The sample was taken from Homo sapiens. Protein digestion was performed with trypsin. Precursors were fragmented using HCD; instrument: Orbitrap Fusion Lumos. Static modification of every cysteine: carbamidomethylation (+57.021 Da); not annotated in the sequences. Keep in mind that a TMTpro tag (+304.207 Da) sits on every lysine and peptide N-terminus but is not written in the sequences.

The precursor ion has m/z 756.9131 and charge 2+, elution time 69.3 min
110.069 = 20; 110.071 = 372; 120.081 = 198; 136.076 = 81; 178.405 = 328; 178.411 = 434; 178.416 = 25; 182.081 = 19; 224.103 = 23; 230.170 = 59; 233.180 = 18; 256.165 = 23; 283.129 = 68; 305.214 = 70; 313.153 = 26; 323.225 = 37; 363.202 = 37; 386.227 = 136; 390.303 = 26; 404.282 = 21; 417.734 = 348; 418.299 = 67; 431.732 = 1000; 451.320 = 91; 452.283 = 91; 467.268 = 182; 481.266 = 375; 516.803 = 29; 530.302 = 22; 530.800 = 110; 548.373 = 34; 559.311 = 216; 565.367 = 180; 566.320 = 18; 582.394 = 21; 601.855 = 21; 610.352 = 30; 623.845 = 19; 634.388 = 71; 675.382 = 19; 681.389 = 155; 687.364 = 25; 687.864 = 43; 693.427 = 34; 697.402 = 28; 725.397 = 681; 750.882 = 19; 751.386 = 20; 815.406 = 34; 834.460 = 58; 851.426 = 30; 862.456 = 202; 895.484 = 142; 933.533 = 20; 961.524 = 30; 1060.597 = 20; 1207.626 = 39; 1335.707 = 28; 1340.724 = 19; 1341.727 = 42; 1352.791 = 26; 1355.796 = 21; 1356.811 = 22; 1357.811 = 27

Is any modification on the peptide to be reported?
Modifications to report: none.

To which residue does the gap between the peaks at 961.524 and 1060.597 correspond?
That is a gap of 99.073, so it matches valine (V) (residue mass 99.068).

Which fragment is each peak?
- y1, 182.081
- y2, 283.129
- b1, 452.283
- b2, 565.367
- b3, 725.397
- b4, 862.456
- b5, 961.524
- b5^2+, 481.266
- b6, 1060.597
- b6^2+, 530.800
- b7^2+, 559.311
- a3, 697.402
- a4, 834.460
- a5, 933.533
- int. VVG, 256.165
- imm. H, 110.071
- imm. F, 120.081
- imm. Y, 136.076
- cleaved tag, 305.214

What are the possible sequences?
FICHVVGITY (0.99)

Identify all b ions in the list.
b1, b2, b3, b4, b5, b6 and b7.

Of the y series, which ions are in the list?
y1 and y2.

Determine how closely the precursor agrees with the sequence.
Expected m/z 756.9138; deviation -1.0 ppm.